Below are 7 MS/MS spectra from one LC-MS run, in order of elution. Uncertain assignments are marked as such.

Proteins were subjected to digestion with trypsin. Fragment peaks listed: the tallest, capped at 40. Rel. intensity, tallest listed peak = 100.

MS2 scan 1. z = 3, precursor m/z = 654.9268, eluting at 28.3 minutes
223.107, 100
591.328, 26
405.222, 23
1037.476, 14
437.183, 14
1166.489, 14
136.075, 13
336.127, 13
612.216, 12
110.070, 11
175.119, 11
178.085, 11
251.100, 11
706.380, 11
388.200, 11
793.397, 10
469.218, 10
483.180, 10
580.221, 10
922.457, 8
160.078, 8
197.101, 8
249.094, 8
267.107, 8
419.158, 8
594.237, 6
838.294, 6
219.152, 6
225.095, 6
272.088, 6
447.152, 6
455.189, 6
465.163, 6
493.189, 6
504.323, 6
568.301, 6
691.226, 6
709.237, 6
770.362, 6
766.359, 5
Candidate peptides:
1. SYEESHEDESDSVFM[+15.9949]R	high
Precursor error: +0.0 ppm
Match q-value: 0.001
Measured neutral mass: 1961.759 Da
Order not shown by the fragments: S1-Y2, E3-S10, D11-S12, F14-M15
Assigned peaks: 110.07: Imm-H; 136.08: Imm-Y; 175.12: y1; 223.11: a2; 251.10: b2; 405.22: y3-CH4SO; 469.22: y3; 483.18: internal EESH; 568.30: y4; 591.33: y5-CH4SO; 770.36: y6; 1166.49: y10-CH4SO

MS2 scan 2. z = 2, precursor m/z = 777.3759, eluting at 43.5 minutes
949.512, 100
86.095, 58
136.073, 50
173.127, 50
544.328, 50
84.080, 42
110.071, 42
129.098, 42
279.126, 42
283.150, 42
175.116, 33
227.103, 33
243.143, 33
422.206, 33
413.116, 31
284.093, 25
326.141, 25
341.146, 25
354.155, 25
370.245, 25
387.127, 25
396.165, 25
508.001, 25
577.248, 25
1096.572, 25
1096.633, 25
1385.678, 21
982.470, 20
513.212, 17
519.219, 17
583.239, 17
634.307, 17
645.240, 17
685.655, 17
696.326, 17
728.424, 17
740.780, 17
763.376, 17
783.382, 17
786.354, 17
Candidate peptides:
1. APEC[+57.0215]FYIEQQLR	high
Precursor error: +1.8 ppm
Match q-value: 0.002
Measured neutral mass: 1552.737 Da
Order not shown by the fragments: A1-P2, E3-C4, Y6-E8, Q9-L11
Assigned peaks: 86.10: Imm-L/I; 136.07: Imm-Y; 175.12: y1; 544.33: y4; 949.51: y7; 1096.57: y8; 1385.68: y10

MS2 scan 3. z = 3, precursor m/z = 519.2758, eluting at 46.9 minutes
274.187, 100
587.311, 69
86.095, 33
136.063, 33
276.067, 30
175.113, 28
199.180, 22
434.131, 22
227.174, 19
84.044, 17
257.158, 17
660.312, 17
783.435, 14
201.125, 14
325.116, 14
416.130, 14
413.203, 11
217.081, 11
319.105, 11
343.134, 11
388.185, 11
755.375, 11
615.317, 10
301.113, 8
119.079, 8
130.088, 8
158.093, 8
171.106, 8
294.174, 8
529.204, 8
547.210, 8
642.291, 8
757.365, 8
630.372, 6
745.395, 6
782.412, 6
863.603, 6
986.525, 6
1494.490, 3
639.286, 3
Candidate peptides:
1. LLGTC[+57.0215]DIPVPTDVR	high
Precursor error: -1.3 ppm
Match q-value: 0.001
Measured neutral mass: 1554.806 Da
Order not shown by the fragments: G3-D6, P8-V9, P10-D12, V13-R14
Assigned peaks: 86.10: Imm-L/I; 158.09: y1-NH3; 199.18: a2; 217.08: internal TD; 227.17: b2; 257.16: y2-NH3; 274.19: y2; 276.07: internal C[+57.0215]D; 294.17: internal PVP; 319.11: internal GTC[+57.0215]; 413.20: internal VPTD; 434.13: internal GTC[+57.0215]D; 587.31: y5; 642.29: b6-H2O; 660.31: b6; 755.38: b7-H2O; 783.44: y7

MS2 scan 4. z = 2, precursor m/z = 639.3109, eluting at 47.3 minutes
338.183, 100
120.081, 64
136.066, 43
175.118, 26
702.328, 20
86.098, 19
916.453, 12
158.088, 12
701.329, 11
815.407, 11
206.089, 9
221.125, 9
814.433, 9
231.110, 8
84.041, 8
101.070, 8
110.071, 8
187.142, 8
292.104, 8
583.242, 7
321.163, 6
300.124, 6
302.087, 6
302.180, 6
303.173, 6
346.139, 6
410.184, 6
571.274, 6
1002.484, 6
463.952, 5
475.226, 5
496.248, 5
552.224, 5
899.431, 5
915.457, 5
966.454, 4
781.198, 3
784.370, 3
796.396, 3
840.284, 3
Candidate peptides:
1. AGFSTITFDYR	very high
Precursor error: -1.2 ppm
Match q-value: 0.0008
Measured neutral mass: 1276.607 Da
Order not shown by the fragments: A1-F3, T7-D9
Assigned peaks: 86.10: Imm-L/I; 101.07: a2; 120.08: Imm-F; 158.09: y1-NH3; 175.12: y1; 321.16: y2-NH3; 338.18: y2; 583.24: y4-NH3; 701.33: y5; 796.40: y6-H2O; 814.43: y6; 915.46: y7; 1002.48: y8

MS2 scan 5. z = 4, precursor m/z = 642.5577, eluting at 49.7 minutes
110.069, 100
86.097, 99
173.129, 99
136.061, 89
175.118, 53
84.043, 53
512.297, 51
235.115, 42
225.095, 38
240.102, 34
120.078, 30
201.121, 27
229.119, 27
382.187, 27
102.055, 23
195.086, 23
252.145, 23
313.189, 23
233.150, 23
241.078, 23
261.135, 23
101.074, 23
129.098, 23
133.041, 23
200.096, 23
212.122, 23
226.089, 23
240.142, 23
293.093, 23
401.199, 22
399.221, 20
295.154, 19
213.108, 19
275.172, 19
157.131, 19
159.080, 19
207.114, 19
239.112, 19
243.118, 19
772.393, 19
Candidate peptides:
1. LAQQELC[+57.0215]DWHGLGTSVMEISHR	low
Measured neutral mass: 2566.202 Da
Assigned peaks: 84.04: Imm-E-H2O; 86.10: Imm-L/I; 101.07: Imm-Q; 102.06: Imm-E; 110.07: Imm-H; 133.04: Imm-C(cam); 157.13: a2; 175.12: y1; 295.15: y2-NH3; 313.19: b3; 382.19: y3-NH3; 399.22: y3; 512.30: y4; 772.39: y6

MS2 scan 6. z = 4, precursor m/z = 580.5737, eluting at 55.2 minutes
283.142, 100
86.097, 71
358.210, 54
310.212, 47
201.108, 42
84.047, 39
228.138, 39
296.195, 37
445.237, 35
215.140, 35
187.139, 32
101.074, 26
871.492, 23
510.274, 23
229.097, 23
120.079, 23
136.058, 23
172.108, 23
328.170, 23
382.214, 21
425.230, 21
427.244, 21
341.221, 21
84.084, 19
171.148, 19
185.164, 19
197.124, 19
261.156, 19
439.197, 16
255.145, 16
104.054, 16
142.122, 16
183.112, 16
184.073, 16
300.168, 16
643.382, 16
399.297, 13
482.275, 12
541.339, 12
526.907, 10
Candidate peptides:
1. LTLVQVVDAPGQVQPMVVSPNK	high
Precursor error: -0.5 ppm
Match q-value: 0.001
Measured neutral mass: 2318.266 Da
Order not shown by the fragments: L1-T2, L3-M16, N21-K22
Assigned peaks: 84.05: Imm-Q-NH3; 84.08: Imm-K-NH3; 86.10: Imm-L/I; 101.07: Imm-Q; 104.05: Imm-M; 215.14: b2; 261.16: y2; 283.14: internal PGQ; 310.21: b3-H2O; 328.17: internal PMV; 341.22: internal LVQ; 358.21: y3; 382.21: internal PGQV; 427.24: internal PMVV; 445.24: y4; 510.27: internal PGQVQ; 643.38: y6

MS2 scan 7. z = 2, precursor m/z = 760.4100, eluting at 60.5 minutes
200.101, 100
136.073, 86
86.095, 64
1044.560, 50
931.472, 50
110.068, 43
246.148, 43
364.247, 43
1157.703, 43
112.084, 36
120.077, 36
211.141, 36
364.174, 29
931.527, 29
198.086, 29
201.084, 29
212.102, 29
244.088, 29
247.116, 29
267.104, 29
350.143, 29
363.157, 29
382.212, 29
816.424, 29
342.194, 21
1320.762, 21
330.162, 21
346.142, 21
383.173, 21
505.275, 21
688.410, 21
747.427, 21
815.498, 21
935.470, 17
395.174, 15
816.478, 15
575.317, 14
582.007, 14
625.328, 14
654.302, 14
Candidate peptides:
1. AQYLIDQLLSEAR	very high
Precursor error: +0.8 ppm
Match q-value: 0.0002
Measured neutral mass: 1518.805 Da
Order not shown by the fragments: A1-Q2, L9-E11, A12-R13
Assigned peaks: 86.10: Imm-L/I; 112.08: Imm-R-NH3; 136.07: Imm-Y; 200.10: b2; 201.08: internal EA; 244.09: internal DQ; 246.15: y2; 330.16: internal LSE; 342.19: internal LID; 346.14: b3-NH3; 363.16: b3; 575.32: y5; 688.41: y6; 816.48: y7; 931.47: y8; 1044.56: y9; 1320.76: y11